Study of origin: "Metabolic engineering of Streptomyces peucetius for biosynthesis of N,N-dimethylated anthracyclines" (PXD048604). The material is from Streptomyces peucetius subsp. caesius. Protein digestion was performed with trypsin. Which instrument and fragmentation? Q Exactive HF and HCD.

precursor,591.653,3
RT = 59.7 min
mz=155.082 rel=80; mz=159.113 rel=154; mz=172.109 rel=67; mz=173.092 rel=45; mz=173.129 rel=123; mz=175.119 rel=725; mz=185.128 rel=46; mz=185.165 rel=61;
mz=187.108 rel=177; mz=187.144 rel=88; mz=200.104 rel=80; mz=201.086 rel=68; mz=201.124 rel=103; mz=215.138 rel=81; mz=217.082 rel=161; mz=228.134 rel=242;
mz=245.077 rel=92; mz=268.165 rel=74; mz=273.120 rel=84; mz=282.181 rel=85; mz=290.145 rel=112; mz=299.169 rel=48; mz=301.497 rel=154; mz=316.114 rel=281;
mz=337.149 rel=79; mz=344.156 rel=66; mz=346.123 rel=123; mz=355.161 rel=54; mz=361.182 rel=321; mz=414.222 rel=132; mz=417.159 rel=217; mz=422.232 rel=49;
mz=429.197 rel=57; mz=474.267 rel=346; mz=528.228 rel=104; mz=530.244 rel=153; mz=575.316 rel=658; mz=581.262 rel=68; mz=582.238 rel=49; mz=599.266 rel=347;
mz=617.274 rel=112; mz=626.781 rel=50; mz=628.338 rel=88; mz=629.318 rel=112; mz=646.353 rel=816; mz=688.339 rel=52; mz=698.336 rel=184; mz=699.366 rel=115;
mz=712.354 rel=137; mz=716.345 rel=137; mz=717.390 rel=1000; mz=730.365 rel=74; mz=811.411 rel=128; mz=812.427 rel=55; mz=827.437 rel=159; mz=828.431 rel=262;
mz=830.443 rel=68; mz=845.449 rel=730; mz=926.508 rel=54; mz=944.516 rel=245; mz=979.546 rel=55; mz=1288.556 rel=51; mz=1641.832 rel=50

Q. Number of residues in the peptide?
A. Its length is 17 residues.

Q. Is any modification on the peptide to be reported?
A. No, nothing to report.

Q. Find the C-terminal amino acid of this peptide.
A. Arginine (R)

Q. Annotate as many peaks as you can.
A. 175.12 = y1; 290.15 = y2; 361.18 = y3; 474.27 = y4; 575.32 = y5; 646.35 = y6; 717.39 = y7; 845.45 = y8; 944.52 = y9; 187.11 = b2; 716.35 = b7; 273.12 = y2-NH3; 344.16 = y3-NH3; 628.34 = y6-H2O; 827.44 = y8-H2O; 414.22 = y8-H2O++; 926.51 = y9-H2O; 282.18 = b3-H2O; 698.34 = b7-H2O; 159.11 = a2; 155.08 = int. AT-H2O; 172.11 = int. QA-CO; 173.09 = int. AT; 173.13 = int. SI-CO; 185.13 = int. AL; 187.14 = int. IT-CO; 200.10 = int. QA; 201.09 = int. EA; 201.12 = int. SI; 215.14 = int. IT; 217.08 = int. TD; 228.13 = int. VQ; 245.08 = int. DE; 299.17 = int. VQA; 316.11 = int. DEA; 346.12 = int. TDE; 417.16 = int. TDEA; 429.20 = int. DEAL

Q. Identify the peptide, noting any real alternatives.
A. VSITDEALVQAATLADR, probability 0.99

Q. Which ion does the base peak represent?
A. The peak at m/z 717.390 is y7: the last 7 residues (AATLADR), charge 1+.

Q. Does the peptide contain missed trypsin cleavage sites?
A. It has none.

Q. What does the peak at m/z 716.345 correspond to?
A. The ion b7 gives the peak at m/z 716.345; it corresponds to the first 7 residues (VSITDEA), charge 1+.